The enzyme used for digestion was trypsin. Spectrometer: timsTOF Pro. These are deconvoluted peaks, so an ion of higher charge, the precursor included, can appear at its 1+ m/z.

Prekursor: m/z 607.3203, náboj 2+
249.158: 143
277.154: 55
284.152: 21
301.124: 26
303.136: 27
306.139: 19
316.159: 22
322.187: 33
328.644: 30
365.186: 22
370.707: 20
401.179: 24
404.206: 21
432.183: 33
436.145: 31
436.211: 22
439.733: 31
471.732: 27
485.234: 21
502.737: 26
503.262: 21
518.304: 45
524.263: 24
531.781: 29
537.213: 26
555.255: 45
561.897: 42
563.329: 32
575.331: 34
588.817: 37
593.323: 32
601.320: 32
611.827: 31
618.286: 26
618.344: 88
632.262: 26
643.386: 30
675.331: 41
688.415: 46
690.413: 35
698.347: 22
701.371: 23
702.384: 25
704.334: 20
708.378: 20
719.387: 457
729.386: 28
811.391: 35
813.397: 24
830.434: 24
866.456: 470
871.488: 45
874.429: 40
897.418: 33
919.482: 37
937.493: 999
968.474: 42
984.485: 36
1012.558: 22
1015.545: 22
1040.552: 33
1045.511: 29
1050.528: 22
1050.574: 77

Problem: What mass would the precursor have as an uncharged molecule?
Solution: Subtract 1.00728 from the m/z and multiply the result by 2: 1212.626 Da.

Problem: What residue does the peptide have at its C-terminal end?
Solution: Arginine (R)

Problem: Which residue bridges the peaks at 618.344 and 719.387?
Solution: A gap of 101.043 fits threonine (T), residue mass 101.048.

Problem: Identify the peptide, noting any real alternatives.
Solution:
1) YLAFTC(+57.02)GLIR, probability 0.99

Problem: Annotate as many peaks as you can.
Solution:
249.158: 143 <a2>
277.154: 55 <b2>
284.152: 21 <unknown>
301.124: 26 <unknown>
303.136: 27 <unknown>
306.139: 19 <unknown>
316.159: 22 <unknown>
322.187: 33 <unknown>
328.644: 30 <unknown>
365.186: 22 <unknown>
370.707: 20 <unknown>
401.179: 24 <unknown>
404.206: 21 <unknown>
432.183: 33 <unknown>
436.145: 31 <unknown>
436.211: 22 <unknown>
439.733: 31 <unknown>
471.732: 27 <unknown>
485.234: 21 <unknown>
502.737: 26 <unknown>
503.262: 21 <unknown>
518.304: 45 <unknown>
524.263: 24 <unknown>
531.781: 29 <unknown>
537.213: 26 <unknown>
555.255: 45 <unknown>
561.897: 42 <unknown>
563.329: 32 <unknown>
575.331: 34 <unknown>
588.817: 37 <unknown>
593.323: 32 <unknown>
601.320: 32 <unknown>
611.827: 31 <unknown>
618.286: 26 <unknown>
618.344: 88 <y5>
632.262: 26 <unknown>
643.386: 30 <unknown>
675.331: 41 <unknown>
688.415: 46 <unknown>
690.413: 35 <unknown>
698.347: 22 <unknown>
701.371: 23 <y6-H2O>
702.384: 25 <unknown>
704.334: 20 <unknown>
708.378: 20 <unknown>
719.387: 457 <y6>
729.386: 28 <unknown>
811.391: 35 <unknown>
813.397: 24 <unknown>
830.434: 24 <unknown>
866.456: 470 <y7>
871.488: 45 <unknown>
874.429: 40 <unknown>
897.418: 33 <unknown>
919.482: 37 <y8-H2O>
937.493: 999 <y8>
968.474: 42 <unknown>
984.485: 36 <unknown>
1012.558: 22 <unknown>
1015.545: 22 <unknown>
1040.552: 33 <unknown>
1045.511: 29 <unknown>
1050.528: 22 <unknown>
1050.574: 77 <y9>